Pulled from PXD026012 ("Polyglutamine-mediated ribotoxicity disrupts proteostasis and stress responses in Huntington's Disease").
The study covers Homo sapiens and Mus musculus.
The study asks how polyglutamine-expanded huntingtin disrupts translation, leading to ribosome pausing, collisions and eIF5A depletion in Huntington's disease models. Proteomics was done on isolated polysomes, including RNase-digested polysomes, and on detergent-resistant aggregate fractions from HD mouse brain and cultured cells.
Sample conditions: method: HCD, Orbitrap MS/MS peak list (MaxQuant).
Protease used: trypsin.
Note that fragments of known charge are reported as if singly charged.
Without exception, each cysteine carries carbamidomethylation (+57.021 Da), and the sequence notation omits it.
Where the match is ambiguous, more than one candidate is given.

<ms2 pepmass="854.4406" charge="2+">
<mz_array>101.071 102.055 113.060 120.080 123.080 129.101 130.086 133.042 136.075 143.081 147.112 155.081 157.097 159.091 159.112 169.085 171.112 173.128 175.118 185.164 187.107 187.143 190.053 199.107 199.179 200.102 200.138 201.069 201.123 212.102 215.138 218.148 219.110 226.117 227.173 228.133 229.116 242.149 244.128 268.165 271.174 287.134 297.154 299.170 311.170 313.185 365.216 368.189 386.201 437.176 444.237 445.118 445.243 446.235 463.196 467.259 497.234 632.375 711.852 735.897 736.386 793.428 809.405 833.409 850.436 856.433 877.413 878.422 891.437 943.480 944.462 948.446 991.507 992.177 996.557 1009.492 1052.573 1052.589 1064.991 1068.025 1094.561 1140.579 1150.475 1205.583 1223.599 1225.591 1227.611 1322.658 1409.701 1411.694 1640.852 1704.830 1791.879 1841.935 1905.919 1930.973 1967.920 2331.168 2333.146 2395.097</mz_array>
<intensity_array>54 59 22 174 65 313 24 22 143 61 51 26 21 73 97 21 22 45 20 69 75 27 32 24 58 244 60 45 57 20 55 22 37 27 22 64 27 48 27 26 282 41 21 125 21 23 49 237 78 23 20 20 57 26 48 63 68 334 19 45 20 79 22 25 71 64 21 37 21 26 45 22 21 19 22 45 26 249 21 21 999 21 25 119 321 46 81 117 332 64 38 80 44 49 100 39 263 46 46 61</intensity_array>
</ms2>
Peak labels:
1094.561: y9
632.375: y6
1409.701: y12
1223.599: y10
129.101: y1-H2O
271.174: a4
200.102: b3
368.189: b5-H2O
120.080: immonium F
299.170: b4
1205.583: y10-H2O
159.112: int. VS-CO
386.201: b5
187.107: int. VS
159.091: immonium W
850.436: y7
228.133: int. AGV
467.259: b6-H2O
143.081: b2
200.138: y2-H2O
102.055: immonium E
201.123: y2-NH3
147.112: y1
365.216: y3
463.196: int. PFW(diox)
219.110: int. FA
244.128: int. GVS
229.116: int. VE
226.117: int. GVS-H2O
268.165: int. PGL
155.081: int. PG
833.409: y7-NH3
130.086: y1-NH3
218.148: y2
171.112: int. GL
157.097: int. GV
Best match: AAGVSVEPFW(diox)PGLFAK
Confidence: high
Other contenders: -
Mods: dioxidation on W10
Calculated mass: 1706.8668 Da
Precursor mass error: -0.1 ppm
Bonds covered: 11 of 15
Species: Mus musculus
Order not shown by the fragments: P8-F9, P11-L13